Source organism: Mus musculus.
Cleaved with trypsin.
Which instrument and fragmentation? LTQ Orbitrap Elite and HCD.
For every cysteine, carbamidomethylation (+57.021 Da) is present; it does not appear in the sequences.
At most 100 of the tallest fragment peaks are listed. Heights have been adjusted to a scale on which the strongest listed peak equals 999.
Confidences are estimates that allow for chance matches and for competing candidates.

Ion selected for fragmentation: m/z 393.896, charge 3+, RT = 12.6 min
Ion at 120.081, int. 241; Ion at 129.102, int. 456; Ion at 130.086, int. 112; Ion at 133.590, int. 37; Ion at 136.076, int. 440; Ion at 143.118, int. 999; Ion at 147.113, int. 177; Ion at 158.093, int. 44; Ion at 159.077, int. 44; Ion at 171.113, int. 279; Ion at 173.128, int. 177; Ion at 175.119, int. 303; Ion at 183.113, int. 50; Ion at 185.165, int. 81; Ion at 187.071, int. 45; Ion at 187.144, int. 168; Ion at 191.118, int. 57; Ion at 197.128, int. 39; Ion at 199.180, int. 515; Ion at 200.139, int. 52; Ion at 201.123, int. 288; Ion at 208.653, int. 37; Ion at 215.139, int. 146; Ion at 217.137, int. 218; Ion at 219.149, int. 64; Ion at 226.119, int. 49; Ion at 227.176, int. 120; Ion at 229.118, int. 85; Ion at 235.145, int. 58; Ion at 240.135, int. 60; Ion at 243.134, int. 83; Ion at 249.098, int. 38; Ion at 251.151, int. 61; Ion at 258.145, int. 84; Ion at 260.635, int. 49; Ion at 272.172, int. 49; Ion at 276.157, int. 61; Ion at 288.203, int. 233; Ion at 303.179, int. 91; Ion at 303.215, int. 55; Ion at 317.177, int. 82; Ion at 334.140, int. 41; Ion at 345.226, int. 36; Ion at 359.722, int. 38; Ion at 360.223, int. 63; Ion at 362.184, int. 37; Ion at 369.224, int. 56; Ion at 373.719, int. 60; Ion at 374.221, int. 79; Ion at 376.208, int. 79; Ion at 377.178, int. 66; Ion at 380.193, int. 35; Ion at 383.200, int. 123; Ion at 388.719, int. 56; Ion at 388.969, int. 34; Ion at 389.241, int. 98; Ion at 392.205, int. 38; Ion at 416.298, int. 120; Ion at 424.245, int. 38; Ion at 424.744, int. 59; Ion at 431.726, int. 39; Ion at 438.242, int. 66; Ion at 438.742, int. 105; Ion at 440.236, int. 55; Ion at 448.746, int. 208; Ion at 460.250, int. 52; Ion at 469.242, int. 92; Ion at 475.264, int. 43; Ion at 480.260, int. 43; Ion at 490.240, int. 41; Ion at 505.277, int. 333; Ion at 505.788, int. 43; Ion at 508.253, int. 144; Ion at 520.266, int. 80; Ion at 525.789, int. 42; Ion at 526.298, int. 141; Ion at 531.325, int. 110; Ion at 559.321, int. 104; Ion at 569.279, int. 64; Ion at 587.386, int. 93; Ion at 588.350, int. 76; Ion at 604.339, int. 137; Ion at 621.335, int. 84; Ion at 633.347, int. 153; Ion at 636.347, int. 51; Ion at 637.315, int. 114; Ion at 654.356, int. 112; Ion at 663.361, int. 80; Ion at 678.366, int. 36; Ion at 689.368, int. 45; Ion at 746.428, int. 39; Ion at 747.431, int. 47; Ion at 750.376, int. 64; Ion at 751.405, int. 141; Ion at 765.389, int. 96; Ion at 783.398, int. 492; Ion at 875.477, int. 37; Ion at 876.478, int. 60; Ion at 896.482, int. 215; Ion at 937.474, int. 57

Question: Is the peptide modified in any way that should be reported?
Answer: No.

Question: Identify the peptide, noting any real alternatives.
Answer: AVLLEQHLEK (confidence 0.99)

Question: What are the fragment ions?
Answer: y1-H2O 129.102, y1-NH3 130.086, a2 143.118, y1 147.113, b2 171.113, y2-H2O 258.145, y2 276.157, internal HLE-H2O 362.184, internal HLE 380.193, y6-H2O^2 383.200, y3 389.241, y6^2 392.205, y7-NH3^2 440.236, y7^2 448.746, internal LEQH 508.253, y4 526.298, y5-H2O 636.347, y5 654.356, y6-H2O 765.389, y6 783.398, y7 896.482
Likely co-fragmented peptide: HRPELIEYDKLR, charge 4, m/z 392.97; its peaks: y1 175.119, y2 288.203, y3 416.298, b4 520.266, y4 531.325, b5 633.347, b6 746.428, b7 875.477